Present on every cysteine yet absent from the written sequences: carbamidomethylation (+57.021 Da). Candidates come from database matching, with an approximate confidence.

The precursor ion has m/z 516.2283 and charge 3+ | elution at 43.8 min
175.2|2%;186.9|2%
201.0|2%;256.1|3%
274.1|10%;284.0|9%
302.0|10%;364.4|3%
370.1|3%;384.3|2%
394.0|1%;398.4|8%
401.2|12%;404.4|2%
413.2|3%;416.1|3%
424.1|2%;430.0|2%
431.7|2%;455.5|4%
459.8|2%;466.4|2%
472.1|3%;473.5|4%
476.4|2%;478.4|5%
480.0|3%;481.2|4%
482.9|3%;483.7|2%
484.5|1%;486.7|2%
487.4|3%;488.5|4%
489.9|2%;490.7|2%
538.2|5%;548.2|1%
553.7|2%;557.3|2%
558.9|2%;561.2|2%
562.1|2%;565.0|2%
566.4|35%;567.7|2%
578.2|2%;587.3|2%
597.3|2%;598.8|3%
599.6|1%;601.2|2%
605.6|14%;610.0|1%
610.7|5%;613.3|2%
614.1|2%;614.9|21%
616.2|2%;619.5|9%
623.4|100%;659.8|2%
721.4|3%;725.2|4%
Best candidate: DWNGAGCHTNVSTK, probability 0.99
Modified residues: only the fixed ones; Elemental formula: C63H95N21O23S; Calculated mass: 1545.6630 Da; Share of listed intensity explained: 46%; Bond coverage: 3 of 13; Protein: Glutamine synthetase (gln1, Q09179); Species: Schizosaccharomyces pombe; Residues the ladder does not order: D1-W2, G4-G6, C7-K14
Fragment matches: 566.4 (y11++), 623.4 (y12++), 302.0 (b2+), 601.2 (b6+), 284.0 (b2-H2O+), 274.1 (a2+)

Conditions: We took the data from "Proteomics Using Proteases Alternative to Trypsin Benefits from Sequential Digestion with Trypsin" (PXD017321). Sampled organism(s): Schizosaccharomyces pombe OY26. Conditions of this sample: strain: oy26; material: whole cell lysate; extract: in-gel digest with AspN. Proteins were cut into peptides with Asp-N. Setup: LTQ Orbitrap Elite, CID. MS2 resolution: low (0.5 m/z tolerance).